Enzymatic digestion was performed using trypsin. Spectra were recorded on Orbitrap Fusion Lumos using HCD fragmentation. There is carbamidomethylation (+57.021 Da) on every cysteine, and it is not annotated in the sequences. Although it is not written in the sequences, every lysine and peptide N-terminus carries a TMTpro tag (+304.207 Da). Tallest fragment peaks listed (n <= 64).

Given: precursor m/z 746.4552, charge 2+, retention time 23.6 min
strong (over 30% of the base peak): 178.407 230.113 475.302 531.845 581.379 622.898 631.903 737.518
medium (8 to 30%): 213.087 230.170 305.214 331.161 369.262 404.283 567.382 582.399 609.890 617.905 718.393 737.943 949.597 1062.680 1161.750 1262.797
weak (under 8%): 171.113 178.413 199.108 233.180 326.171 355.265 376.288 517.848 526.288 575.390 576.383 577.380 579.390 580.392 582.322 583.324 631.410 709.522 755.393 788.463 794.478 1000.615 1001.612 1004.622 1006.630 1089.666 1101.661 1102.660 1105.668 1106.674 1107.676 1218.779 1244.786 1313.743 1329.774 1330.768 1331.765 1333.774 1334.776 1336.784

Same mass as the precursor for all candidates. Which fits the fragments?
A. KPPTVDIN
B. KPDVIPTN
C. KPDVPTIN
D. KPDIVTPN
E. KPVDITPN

The answer is D, KPDIVTPN. Matched b and y ions: 2 for A, 6 for B, 3 for C, 11 for D and 8 for E.

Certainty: 95%
Peaks accounted for:
mz,ion
581.379,b5++
230.113,y2
631.903,b6++
531.845,b4++
737.518,b1
622.898,b6-H2O++
1161.750,b5
949.597,b3
331.161,y3
1062.680,b4
737.943,p-NH3++
1262.797,b6
305.214,tag ion
213.087,y2-NH3
1244.786,b6-H2O
526.288,y5-NH3
199.108,int TP
709.522,a1
326.171,int PDI
755.393,y7
171.113,int TP-CO